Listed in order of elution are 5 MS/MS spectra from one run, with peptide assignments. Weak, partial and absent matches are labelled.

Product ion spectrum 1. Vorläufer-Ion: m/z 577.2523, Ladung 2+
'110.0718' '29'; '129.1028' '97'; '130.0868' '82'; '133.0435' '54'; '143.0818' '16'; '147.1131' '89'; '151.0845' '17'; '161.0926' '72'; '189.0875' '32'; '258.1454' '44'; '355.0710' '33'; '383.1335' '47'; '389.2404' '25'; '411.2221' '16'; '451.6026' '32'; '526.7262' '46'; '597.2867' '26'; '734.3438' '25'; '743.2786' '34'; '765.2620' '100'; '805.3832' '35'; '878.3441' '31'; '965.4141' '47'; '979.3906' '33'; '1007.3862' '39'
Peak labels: 147.1131 = y1 | 389.2404 = y3 | 597.2867 = y5 | 734.3438 = y6 | 805.3832 = y7 | 965.4141 = y8 | 526.7262 = y9^2 | 189.0875 = b2 | 765.2620 = b7 | 383.1335 = b7^2 | 878.3441 = b8 | 1007.3862 = b9 | 129.1028 = y1-H2O | 130.0868 = y1-NH3 | 258.1454 = y2-H2O | 161.0926 = a2 | 979.3906 = a9 | 110.0718 = imm(H) | 133.0435 = imm(C(cam))
Leading candidate: TSC(+57.02)AHADLEK + a sodium ion in place of a proton (+21.982 Da) (site open), probability 90%
Organism: Equus caballus

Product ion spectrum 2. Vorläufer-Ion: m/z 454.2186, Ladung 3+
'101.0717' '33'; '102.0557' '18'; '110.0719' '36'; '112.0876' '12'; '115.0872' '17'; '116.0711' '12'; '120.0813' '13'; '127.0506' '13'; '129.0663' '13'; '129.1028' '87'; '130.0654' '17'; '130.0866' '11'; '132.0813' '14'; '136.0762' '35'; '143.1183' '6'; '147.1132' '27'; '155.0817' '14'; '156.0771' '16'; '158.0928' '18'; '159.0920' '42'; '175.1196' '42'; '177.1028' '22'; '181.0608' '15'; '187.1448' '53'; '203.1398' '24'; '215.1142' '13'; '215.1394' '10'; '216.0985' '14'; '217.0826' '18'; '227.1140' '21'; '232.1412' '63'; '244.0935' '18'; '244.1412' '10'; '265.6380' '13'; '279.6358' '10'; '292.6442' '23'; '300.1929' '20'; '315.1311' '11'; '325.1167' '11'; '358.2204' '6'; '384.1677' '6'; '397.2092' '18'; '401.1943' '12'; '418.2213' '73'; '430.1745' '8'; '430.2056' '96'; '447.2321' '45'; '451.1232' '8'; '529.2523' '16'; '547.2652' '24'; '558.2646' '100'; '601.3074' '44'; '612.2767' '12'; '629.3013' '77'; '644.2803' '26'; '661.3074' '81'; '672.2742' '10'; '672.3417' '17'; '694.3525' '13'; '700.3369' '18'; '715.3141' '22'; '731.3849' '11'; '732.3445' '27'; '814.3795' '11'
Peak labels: 175.1196 = y1 | 232.1412 = y2 | 418.2213 = y3 | 547.2652 = y4 | 661.3074 = y5 | 732.3445 = y6 | 244.1412 = b2 | 158.0928 = b3^2 | 430.2056 = b4 | 558.2646 = b5 | 279.6358 = b5^2 | 629.3013 = b6 | 700.3369 = b7 | 814.3795 = b8 | 215.1142 = y2-NH3 | 401.1943 = y3-NH3 | 529.2523 = y4-H2O | 644.2803 = y5-NH3 | 715.3141 = y6-NH3 | 227.1140 = b2-NH3 | 612.2767 = b6-NH3 | 601.3074 = a6 | 672.3417 = a7 | 216.0985 = internal DQ-CO | 244.0935 = internal DQ | 315.1311 = internal ADQ | 430.1745 = internal NEW | 101.0717 = imm(Q) | 102.0557 = imm(E) | 112.0876 = imm(R-NH3) | 159.0920 = imm(W)
Leading candidate: SRADQAANEWGR, probability 99%

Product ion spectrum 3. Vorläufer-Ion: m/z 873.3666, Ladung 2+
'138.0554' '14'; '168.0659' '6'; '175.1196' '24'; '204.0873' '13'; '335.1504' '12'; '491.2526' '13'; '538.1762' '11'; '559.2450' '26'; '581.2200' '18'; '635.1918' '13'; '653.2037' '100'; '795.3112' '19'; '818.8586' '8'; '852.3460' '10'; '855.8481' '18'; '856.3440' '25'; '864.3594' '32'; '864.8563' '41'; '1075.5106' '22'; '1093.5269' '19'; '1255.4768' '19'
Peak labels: 175.1196 = y1 | 335.1504 = y2 | 491.2526 = y3 | 1093.5269 = y8 | 538.1762 = b4 | 653.2037 = b5 | 1255.4768 = b10 | 1075.5106 = y8-H2O | 635.1918 = b5-H2O | 864.3594 = prec-H2O^2 | 864.8563 = prec-NH3^2
Leading candidate: EEQEDPYLNDRC(+57.02)R + a sodium ion in place of a proton (+21.982 Da) (site open), probability 40%; or another sequence or form, probability 60%

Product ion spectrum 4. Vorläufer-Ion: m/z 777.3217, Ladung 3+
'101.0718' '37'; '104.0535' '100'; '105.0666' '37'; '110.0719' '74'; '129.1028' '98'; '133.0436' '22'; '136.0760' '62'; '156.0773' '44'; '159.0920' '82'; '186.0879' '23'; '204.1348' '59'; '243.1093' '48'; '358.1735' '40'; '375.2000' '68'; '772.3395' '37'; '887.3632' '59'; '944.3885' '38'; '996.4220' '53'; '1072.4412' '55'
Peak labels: 204.1348 = y2 | 375.2000 = y4 | 996.4220 = y9 | 772.3395 = b6 | 887.3632 = b7 | 944.3885 = b8 | 1072.4412 = b9 | 129.1028 = y1-H2O | 358.1735 = y4-NH3 | 186.0879 = internal QG | 101.0718 = imm(Q) | 104.0535 = imm(M) | 133.0436 = imm(C(cam)) | 159.0920 = imm(W)
Leading candidate: WDRQGEN(+0.98)GQMMSC(+57.02)TC(+57.02)LGNGK, probability 90%
Organism: Equus caballus

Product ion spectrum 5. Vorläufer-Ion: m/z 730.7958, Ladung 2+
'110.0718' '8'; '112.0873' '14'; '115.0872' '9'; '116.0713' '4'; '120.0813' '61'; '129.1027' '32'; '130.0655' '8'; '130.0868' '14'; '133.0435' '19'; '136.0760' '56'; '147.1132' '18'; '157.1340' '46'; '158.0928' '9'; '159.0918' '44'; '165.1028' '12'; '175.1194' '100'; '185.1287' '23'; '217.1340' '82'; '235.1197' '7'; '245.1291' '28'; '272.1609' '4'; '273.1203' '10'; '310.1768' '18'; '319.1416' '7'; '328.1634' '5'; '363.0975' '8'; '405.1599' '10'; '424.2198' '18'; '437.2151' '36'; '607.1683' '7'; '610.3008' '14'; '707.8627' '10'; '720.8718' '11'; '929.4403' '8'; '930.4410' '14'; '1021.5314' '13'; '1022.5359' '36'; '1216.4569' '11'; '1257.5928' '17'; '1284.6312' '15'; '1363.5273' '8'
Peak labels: 147.1132 = y1 | 310.1768 = y2 | 424.2198 = y3 | 610.3008 = y4 | 1216.4569 = y9 | 1363.5273 = y10 | 245.1291 = b2 | 405.1599 = b3 | 129.1027 = y1-H2O | 130.0868 = y1-NH3 | 217.1340 = a2 | 363.0975 = internal C(+57.02)SD | 120.0813 = imm(F) | 133.0435 = imm(C(cam)) | 136.0760 = imm(Y) | 159.0918 = imm(W)
Leading candidate: PFC(+57.02)SDEDWNYK, probability 99%
Organism: Equus caballus

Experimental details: The sample was obtained from Equus caballus. Sample details: material: synovial fluid; extract: ProteoMiner depleted. The proteins underwent trypsin digestion. MS instrument: Q Exactive.